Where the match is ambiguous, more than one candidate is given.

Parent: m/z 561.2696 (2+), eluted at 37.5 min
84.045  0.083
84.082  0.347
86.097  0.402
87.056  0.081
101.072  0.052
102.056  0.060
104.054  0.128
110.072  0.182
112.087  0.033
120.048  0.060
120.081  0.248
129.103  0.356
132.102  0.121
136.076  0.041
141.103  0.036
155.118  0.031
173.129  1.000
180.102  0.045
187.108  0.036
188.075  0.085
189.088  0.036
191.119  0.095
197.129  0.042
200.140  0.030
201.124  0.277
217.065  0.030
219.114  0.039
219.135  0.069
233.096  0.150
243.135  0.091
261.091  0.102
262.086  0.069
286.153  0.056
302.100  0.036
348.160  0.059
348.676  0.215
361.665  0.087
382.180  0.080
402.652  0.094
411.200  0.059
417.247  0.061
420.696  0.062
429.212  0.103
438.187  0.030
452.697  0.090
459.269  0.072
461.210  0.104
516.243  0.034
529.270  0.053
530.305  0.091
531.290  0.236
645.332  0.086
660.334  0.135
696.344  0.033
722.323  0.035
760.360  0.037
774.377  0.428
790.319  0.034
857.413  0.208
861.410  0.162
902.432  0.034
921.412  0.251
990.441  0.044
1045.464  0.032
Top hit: SLM[Oxidation]NENREL [almost certain]
Molecular formula: C44H76N14O18S
Calculated mass: 1120.5183 Da
Error: +5.7 ppm
Explained intensity: 55%
Bonds covered: 6 of 8
Source protein: Coiled-coil domain-containing protein 18 (CCDC18, Q5T9S5)
Location: 359-367
Precursor neutral mass: 1120.525 Da
Peaks accounted for: 132.102 [y1]; 417.247 [y3]; 531.290 [y4]; 660.334 [y5]; 774.377 [y6]; 921.412 [y7]; 461.210 [y7^2]; 201.124 [b2]; 348.160 [b3]; 990.441 [b8]; 243.135 [y2-18]; 857.413 [y7-64]; 429.212 [y7-64^2]; 452.697 [y7-17^2]; 173.129 [a2]; 529.270 [precursor-64^2]; 262.086 [internal-M[Oxidation]N]; 286.153 [internal-RE]; 84.045 [Imm-E-18]; 86.097 [Imm-L/I]; 87.056 [Imm-N]; 102.056 [Imm-E]; 104.054 [Imm-M]; 112.087 [Imm-R-17]
Likely co-fragmented peptide: METDDAGNRL (2+), giving 261.091 [b2]; 459.269 [y4]; 530.305 [y5]; 645.332 [y6]; 760.360 [y7]; 861.410 [y8]

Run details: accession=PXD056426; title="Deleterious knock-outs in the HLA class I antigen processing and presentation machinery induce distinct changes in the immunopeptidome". Organism: Homo sapiens. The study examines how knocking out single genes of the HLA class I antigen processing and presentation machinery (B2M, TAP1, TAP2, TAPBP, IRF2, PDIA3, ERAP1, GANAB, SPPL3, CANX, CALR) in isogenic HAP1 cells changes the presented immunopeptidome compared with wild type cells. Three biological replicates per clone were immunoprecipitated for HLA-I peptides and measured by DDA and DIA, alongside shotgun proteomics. Sample conditions: strain: HAP1; material: cultured cells; extract: HLA class I immunopeptides (W6/32 immunoprecipitation). A protease was not used on the sample before the peptides were measured. Spectra were recorded on Q Exactive HF using HCD fragmentation.